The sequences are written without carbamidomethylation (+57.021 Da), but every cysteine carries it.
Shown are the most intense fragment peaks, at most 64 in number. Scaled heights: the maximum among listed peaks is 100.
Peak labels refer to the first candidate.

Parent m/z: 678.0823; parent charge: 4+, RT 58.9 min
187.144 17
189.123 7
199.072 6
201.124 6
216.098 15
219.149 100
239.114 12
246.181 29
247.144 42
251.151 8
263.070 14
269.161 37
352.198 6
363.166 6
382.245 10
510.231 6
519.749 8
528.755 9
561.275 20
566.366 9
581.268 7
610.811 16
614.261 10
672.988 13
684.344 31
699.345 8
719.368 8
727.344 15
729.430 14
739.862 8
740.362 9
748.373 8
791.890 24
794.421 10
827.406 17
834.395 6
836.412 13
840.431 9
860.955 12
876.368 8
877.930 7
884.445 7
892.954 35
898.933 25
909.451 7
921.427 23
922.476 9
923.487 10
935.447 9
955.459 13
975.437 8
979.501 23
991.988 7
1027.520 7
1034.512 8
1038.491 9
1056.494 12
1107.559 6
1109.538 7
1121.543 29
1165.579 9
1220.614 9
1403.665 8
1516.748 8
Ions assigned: y2 +VK at 246.181; y6 at 719.368; y7 +D at 834.395; y8 +S at 921.427; y9 +L at 1034.512; y10 +S at 1121.543; y10++ at 561.275; y11 +V at 1220.614; y11++ at 610.811; y12++ +F at 684.344; y13++ +Q at 748.373; y14++ +S at 791.890; y15++ +A at 827.406; y16++ +T at 877.930; y17++ +D at 935.447; y18++ +L at 991.988; b2 +DM[Oxidation] at 263.070; b5 +ITH at 614.261; b6 +I at 727.344; b7 +L at 840.431; b8 +D at 955.459; b9 +T at 1056.494; b9++ at 528.755; y13-NH3++ at 739.862; b2-CH4SO at 199.072; b9-H2O at 1038.491; b9-H2O++ at 519.749; b10-H2O at 1109.538; a6 at 699.345; int(SL) at 201.124; int(SQ) at 216.098; int(FV-CO) at 219.149; int(TH) at 239.114; int(FV) at 247.144; int(HI) at 251.151; int(ITH) at 352.198; int(SQF) at 363.166; y13-NH3++ isotope at 740.362
Putative peptide: DM[Oxidation]ITHILDTASQFVSLSDSDRDVK
P(correct): 0.99
Modifications: oxidation on M2
Molecular formula: C114H185N31O43S
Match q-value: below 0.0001
Protein match: Aspartate carbamoyltransferase catalytic subunit (pyrB, Q0K7N2)

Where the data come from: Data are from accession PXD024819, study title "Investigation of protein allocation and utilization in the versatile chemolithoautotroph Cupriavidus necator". Taxon: Cupriavidus necator H16. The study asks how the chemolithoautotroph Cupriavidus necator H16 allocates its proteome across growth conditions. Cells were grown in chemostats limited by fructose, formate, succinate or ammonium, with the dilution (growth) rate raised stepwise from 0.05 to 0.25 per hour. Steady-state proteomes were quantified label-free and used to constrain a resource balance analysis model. The proteins were cleaved with trypsin. Tandem mass spectra were obtained on Q Exactive HF by means of HCD fragmentation.